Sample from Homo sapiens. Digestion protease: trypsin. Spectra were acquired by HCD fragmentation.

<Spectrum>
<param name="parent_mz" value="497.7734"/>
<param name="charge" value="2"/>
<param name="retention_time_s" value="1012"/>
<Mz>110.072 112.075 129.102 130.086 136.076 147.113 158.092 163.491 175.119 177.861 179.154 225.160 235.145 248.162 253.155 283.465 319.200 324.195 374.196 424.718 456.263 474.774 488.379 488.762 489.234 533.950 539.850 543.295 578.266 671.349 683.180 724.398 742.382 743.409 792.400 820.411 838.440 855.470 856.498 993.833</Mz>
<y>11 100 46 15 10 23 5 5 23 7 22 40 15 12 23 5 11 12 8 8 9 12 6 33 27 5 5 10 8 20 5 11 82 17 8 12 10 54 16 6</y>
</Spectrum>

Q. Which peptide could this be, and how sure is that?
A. (+42.01)-PLAQSHATK, 90%

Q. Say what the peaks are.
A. imm(H) = 110.07 | a1 = 112.08 | y1-H2O = 129.10 | y1-NH3 = 130.09 | y1 = 147.11 | a2 = 225.16 | b2-H2O = 235.15 | y2 = 248.16 | b2 = 253.16 | y3 = 319.20 | b3 = 324.20 | b7^2 = 374.20 | b8^2 = 424.72 | y4 = 456.26 | p-H2O^2 = 488.76 | y5 = 543.30 | y6 = 671.35 | y7 = 742.38 | y8-NH3 = 838.44 | y8 = 855.47